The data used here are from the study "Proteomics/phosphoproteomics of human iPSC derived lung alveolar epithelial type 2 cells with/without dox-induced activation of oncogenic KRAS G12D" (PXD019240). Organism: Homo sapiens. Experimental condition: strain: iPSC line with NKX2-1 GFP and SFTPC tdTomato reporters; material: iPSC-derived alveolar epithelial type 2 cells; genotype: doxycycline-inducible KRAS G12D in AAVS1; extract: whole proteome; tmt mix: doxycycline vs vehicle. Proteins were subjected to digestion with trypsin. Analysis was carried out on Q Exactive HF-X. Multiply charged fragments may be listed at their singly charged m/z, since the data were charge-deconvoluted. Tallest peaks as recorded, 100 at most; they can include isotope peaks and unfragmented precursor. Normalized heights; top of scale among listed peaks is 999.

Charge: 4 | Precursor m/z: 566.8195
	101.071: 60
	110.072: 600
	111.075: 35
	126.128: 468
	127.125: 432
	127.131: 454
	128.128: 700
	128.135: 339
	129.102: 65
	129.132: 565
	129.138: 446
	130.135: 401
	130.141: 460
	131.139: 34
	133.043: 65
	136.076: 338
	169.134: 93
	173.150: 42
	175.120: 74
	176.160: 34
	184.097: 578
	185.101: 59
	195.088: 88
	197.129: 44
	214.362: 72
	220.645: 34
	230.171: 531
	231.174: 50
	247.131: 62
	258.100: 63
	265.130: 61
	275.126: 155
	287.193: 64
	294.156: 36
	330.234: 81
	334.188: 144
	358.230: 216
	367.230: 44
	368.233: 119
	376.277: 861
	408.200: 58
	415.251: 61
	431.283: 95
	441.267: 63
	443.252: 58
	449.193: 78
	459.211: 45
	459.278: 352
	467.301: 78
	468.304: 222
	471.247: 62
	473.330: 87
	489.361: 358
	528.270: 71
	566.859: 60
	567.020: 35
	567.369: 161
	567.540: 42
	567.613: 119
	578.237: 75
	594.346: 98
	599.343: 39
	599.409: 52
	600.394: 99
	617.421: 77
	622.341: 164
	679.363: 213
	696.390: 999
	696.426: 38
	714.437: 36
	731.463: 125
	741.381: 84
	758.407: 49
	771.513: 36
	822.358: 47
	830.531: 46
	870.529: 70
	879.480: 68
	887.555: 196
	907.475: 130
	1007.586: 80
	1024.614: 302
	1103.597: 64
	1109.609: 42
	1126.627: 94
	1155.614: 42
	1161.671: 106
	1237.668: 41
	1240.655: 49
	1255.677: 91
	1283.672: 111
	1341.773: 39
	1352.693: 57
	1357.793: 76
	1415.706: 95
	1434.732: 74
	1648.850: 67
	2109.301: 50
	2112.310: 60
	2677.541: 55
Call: (tmt)-GATYGK(succ)PVHHGVNQLK(tmt)
Est. probability: 0.90
Monoisotopic mass: 2263.2479 Da
Bonds covered: 14 of 15
Precursor neutral mass: 2263.249 Da
Fragment ions: y1+ at 376.277, y2+ at 489.361, y3+ at 617.421, y4+ at 731.463, y5+ at 830.531, y6+ at 887.555, y7+ at 1024.614, y8+ at 1161.671, y10+ at 1357.793, b1+ at 287.193, b2+ at 358.230, b3+ at 459.278, b4+ at 622.341, b5+ at 679.363, b6+ at 907.475, b8+ at 1103.597, b9+ at 1240.655, b11+ at 1434.732, y3-H2O+ at 599.409, y3-NH3+ at 600.394, y4-NH3+ at 714.437, y6-NH3+ at 870.529, y7-NH3+ at 1007.586, b3-H2O+ at 441.267, b12-H2O++ at 758.407, a2+ at 330.234, a3+ at 431.283, a4+ at 594.346, a6+ at 879.480, int(PV-CO) at 169.134, int(HG) at 195.088, int(PV) at 197.129, int(HH-CO) at 247.131, int(HH) at 275.126, int(HGV) at 294.156, int(PVH) at 334.188, int(HGVN) at 408.200, int(PVHH) at 471.247, int(PVHHG) at 528.270, immonium Q at 101.071, immonium H at 110.072, immonium Y at 136.076, cleaved tag at 230.171, tag reporter at 126.128, tag reporter at 127.125, tag reporter at 127.131, tag reporter at 128.128, tag reporter at 128.135, tag reporter at 129.132, tag reporter at 129.138, tag reporter at 130.135, tag reporter at 130.141, tag reporter at 131.139, immonium H iso1 at 111.075, cleaved tag iso1 at 231.174